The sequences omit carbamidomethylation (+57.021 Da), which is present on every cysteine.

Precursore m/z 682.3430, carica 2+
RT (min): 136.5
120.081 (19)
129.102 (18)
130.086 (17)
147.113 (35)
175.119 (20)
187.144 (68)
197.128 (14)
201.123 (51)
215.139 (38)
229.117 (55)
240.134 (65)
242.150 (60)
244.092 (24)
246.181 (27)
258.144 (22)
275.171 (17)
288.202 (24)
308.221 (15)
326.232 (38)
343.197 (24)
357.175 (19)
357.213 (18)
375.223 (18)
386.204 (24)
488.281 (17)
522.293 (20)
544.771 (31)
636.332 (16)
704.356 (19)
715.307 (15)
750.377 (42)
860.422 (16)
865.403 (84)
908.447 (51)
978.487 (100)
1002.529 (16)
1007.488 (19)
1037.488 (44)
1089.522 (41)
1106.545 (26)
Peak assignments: 147.113 -> y(1) +K, 246.181 -> y(2) +V, 375.223 -> y(3) +E, 522.293 -> y(4) +F, 636.332 -> y(5) +N, 750.377 -> y(6) +N, 865.403 -> y(7) +D, 978.487 -> y(8) +L, 1106.545 -> y(9) +Q, 258.144 -> b(2) +(+43.01)-TL, 386.204 -> b(3) +Q, 129.102 -> y(1)-H2O, 130.086 -> y(1)-NH3, 357.213 -> y(3)-H2O, 1089.522 -> y(9)-NH3, 544.771 -> y(9)-H2O++, 240.134 -> b(2)-H2O, 201.123 -> LD-CO internal, 229.117 -> LD internal, 242.150 -> LQ internal, 357.175 -> QLD internal, 120.081 -> imm F
Assignment: (+43.01)-TLQLDNNFEVK
Probability correct: 99%
Not ruled out: n/a
Formula: C59H94N16O21
Calculated monoisotopic mass: 1362.6779 Da
Error: -4.8 ppm
Explained intensity: 63%
Backbone bonds with an ion: 9 of 10
From protein: Pre-mRNA-processing factor 19 (PRPF19, Q9UMS4)
Taxon: Homo sapiens
Precursor neutral mass: 1362.671 Da

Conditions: This one is from Homo sapiens. Digestion protease: trypsin. Fragmentation = HCD.